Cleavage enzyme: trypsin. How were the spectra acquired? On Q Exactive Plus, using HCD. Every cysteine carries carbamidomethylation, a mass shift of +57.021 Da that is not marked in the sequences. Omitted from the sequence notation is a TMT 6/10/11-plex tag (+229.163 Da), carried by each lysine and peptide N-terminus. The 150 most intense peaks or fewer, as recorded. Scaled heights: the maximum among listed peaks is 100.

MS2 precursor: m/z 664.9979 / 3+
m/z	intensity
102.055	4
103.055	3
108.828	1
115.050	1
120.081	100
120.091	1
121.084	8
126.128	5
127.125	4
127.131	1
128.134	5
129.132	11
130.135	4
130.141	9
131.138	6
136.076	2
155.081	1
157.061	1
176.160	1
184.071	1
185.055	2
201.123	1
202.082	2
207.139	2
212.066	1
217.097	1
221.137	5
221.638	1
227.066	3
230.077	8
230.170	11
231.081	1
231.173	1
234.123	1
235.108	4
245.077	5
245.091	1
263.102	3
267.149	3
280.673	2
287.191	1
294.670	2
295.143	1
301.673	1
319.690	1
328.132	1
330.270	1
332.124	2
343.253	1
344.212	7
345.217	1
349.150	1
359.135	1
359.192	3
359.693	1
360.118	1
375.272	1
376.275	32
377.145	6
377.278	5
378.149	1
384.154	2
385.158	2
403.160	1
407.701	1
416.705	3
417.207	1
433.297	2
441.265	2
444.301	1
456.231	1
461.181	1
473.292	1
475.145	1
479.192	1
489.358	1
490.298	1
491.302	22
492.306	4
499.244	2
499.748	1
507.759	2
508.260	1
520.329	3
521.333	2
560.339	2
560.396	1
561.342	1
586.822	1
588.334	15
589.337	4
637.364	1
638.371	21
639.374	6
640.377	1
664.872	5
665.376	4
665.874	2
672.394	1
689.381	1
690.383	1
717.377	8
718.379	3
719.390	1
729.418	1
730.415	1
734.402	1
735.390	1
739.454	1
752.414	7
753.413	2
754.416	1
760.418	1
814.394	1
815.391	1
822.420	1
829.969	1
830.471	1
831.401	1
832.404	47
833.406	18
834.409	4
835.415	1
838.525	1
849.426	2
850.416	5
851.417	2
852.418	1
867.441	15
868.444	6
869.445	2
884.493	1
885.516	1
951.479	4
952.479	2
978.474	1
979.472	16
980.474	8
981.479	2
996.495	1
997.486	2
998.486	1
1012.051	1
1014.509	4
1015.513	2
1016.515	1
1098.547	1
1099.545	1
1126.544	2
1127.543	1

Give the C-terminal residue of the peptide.
That is lysine (K).

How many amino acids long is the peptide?
Residues: 13.

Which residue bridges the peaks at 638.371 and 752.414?
Gap of 114.043 observed, consistent with residue mass 114.043 for asparagine (N).

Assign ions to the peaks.
376.275,y1
491.302,y2
638.371,y3
319.690,y3++
752.414,y4
867.441,y5
1014.509,y6
507.759,y6++
287.191,b1
344.212,b2
441.265,b3
588.334,b4
717.377,b5
832.404,b6
979.472,b7
1126.544,b8
473.292,y2-H2O
734.402,y4-H2O
735.390,y4-NH3
849.426,y5-H2O
850.416,y5-NH3
996.495,y6-H2O
997.486,y6-NH3
499.244,y6-NH3++
814.394,b6-H2O
560.339,a4
689.381,a5
951.479,a7
1098.547,a8
155.081,internal GP
202.082,internal N[+0.9840]N-CO
227.066,internal ED-H2O
230.077,internal N[+0.9840]N
235.108,internal DF-CO
245.077,internal ED
263.102,internal DF
267.149,internal FF-CO
295.143,internal FF
377.145,internal FN[+0.9840]N
102.055,immonium E
120.081,immonium F
230.170,whole tag
126.128,reporter
127.125,reporter
127.131,reporter
128.134,reporter
129.132,reporter
130.135,reporter
130.141,reporter
131.138,reporter
121.084,immonium F iso1
231.081,internal N[+0.9840]N iso1
231.173,whole tag iso1
345.217,b2 iso1
377.278,y1 iso1
378.149,internal FN[+0.9840]N iso1
492.306,y2 iso1
499.748,y6-NH3++ iso1
508.260,y6++ iso1
561.342,a4 iso1
589.337,b4 iso1
639.374,y3 iso1
640.377,y3 iso2
690.383,a5 iso1
718.379,b5 iso1
753.413,y4 iso1
754.416,y4 iso2
815.391,b6-H2O iso1
833.406,b6 iso1
834.409,b6 iso2
835.415,b6 iso3
851.417,y5-NH3 iso1
852.418,y5-NH3 iso2
868.444,y5 iso1
869.445,y5 iso2
952.479,a7 iso1
980.474,b7 iso1
981.479,b7 iso2
998.486,y6-NH3 iso1
1015.513,y6 iso1
1016.515,y6 iso2
1099.545,a8 iso1
1127.543,b8 iso1

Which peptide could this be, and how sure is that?
GGPFEDFFN[+0.9840]NFDK (0.95)

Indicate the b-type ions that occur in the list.
b1, b2, b3, b4, b5, b6, b7 and b8.